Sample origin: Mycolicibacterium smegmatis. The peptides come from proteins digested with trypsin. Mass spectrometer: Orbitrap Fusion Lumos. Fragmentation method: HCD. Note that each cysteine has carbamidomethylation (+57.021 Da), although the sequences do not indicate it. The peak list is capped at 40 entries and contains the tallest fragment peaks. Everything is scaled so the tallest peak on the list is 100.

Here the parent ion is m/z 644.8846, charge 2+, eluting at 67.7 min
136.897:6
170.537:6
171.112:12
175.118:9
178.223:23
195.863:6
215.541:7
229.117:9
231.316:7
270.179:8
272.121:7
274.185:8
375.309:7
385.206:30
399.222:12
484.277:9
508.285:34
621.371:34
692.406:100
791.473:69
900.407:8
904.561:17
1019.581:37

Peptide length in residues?
The peptide has 12 residues.

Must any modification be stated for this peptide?
No, none.

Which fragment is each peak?
175.12 y1+, 274.19 y2+, 508.29 y4+, 621.37 y5+, 692.41 y6+, 791.47 y7+, 904.56 y8+, 1019.58 y9+, 171.11 b2+, 270.18 b3+, 385.21 b4+, 229.12 internal DL, 272.12 internal GVD, 399.22 internal DLVA

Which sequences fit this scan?
LGVDLVALSFVR (0.99)

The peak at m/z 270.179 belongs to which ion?
The peak at m/z 270.179 is b3+: the first 3 residues (LGV), charge 1+.

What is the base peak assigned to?
At m/z 692.406: y6+, corresponding to the last 6 residues (ALSFVR), charge 1+.

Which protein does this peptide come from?
Pyruvate kinase (pyk, I7GAS3), residues 183 to 194.